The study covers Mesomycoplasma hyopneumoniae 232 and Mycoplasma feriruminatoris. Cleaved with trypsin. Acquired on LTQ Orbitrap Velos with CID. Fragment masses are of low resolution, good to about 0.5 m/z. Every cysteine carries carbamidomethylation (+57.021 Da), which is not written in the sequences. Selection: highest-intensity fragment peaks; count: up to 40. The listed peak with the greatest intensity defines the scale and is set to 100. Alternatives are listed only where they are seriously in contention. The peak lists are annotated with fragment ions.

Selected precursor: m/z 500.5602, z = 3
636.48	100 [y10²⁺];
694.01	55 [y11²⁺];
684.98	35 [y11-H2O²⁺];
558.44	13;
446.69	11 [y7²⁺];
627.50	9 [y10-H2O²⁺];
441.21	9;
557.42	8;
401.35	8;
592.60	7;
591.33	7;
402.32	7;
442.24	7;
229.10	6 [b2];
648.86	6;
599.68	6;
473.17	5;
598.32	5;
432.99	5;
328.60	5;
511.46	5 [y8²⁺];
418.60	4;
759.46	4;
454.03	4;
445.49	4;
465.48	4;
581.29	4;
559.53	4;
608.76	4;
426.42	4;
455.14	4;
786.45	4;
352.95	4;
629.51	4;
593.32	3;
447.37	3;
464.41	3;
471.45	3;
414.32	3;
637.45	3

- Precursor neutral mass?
  Computed: 1498.659 Da. Method: (m/z − 1.00728) × 3.

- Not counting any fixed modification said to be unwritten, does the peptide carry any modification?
  Negative.

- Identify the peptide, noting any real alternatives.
  IDSYEPDDFRDK
Assignment confidence: confident, 99%

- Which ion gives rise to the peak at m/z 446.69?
  m/z 446.69 corresponds to y7²⁺, i.e. the last 7 residues (PDDFRDK), charge 2+.

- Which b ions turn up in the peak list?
  b2.

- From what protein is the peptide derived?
  Protein P102 (mhp272, Q601D0, Mesomycoplasma hyopneumoniae), residues 797 to 808.